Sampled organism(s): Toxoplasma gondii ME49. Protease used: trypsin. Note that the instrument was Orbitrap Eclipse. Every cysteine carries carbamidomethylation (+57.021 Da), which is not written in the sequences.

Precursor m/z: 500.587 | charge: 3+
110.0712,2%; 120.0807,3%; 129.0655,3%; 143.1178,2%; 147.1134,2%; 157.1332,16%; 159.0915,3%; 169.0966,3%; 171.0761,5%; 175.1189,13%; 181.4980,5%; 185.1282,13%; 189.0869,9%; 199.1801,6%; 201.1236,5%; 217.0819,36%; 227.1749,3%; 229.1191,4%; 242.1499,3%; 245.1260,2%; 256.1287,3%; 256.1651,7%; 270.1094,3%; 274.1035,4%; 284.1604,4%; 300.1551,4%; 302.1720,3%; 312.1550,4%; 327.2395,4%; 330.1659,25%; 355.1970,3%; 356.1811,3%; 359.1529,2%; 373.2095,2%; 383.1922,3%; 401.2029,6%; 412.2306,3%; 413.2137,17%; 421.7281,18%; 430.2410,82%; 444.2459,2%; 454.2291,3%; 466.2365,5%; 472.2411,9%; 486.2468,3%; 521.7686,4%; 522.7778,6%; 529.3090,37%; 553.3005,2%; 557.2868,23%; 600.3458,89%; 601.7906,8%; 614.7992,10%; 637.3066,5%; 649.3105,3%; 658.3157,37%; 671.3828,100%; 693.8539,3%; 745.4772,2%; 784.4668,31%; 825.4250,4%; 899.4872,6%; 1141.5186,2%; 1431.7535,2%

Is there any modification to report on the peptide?
No, none to report.

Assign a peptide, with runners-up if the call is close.
ALSDAAEPGLREDR
Conf.: very high, 99%

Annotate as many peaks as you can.
| m/z | ion |
|---|---|
| 157.1332 | a2+ |
| 175.1189 | y1+ |
| 185.1282 | b2+ |
| 274.1035 | SDA internal |
| 413.2137 | y7-NH3++ |
| 421.7281 | y7++ |
| 486.2468 | y8++ |
| 521.7686 | y9++ |
| 557.2868 | y10++ |
| 614.7992 | y11++ |
| 649.3105 | y12-H2O++ |
| 825.4250 | y7-NH3+ |

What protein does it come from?
Eukaryotic translation initiation factor 2A (TGME49_204160, S8GDZ2), residues 917 to 930.

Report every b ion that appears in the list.
b2.

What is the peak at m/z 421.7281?
It is y7++ at m/z 421.7281: the last 7 residues (PGLREDR), charge 2+.